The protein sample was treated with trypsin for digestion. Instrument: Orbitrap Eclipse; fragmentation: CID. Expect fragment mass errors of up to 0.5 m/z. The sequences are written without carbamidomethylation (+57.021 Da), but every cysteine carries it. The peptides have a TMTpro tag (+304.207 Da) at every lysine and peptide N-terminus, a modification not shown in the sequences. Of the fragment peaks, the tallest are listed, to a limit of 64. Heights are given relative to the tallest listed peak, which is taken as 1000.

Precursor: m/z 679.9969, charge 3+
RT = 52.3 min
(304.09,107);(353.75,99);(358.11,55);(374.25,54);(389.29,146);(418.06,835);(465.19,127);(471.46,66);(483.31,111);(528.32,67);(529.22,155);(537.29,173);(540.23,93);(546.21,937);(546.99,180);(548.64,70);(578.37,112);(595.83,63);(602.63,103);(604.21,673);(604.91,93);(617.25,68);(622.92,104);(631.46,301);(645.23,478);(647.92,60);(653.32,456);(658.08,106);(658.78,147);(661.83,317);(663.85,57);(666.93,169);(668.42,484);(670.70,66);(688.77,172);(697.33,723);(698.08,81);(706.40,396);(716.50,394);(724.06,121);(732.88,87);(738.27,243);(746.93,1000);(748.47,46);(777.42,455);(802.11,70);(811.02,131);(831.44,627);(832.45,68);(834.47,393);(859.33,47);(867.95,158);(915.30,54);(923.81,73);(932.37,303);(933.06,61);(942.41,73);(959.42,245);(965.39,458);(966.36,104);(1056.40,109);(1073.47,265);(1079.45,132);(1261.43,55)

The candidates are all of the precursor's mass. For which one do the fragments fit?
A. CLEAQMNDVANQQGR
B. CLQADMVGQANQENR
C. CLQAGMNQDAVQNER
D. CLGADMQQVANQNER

The peptide is CLQAGMNQDAVQNER (C). Count of matched b and y ions: 3 for A, 10 for B, 20 for C and 7 for D.

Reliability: very strong
Marked peaks: y2 +ER = 304.09; y3 +N = 418.06; y4 +Q = 546.21; y5 +V = 645.23; y6 +A = 716.50; y7 +D = 831.44; y8 +Q = 959.42; y9 +N = 1073.47; y9++ = 537.29; y10++ +M = 602.63; y11 +G = 1261.43; y11++ = 631.46; y12++ +A = 666.93; b1 +C = 465.19; b2 +L = 578.37; b3 +Q = 706.40; b3++ = 353.75; b4 +A = 777.42; b4++ = 389.29; b5 +G = 834.47; b6 +M = 965.39; b6++ = 483.31; b7 +N = 1079.45; b7++ = 540.23; b8++ +Q = 604.21; b9++ +D = 661.83; b10++ +A = 697.33; b11++ +V = 746.93; b12++ +Q = 811.02; b13++ +N = 867.95; b14++ +E = 932.37; y4-NH3 = 529.22; y8-NH3 = 942.41; y9-NH3 = 1056.40; b12-H2O++ = 802.11; y7 isotope = 832.45; b6 isotope = 966.36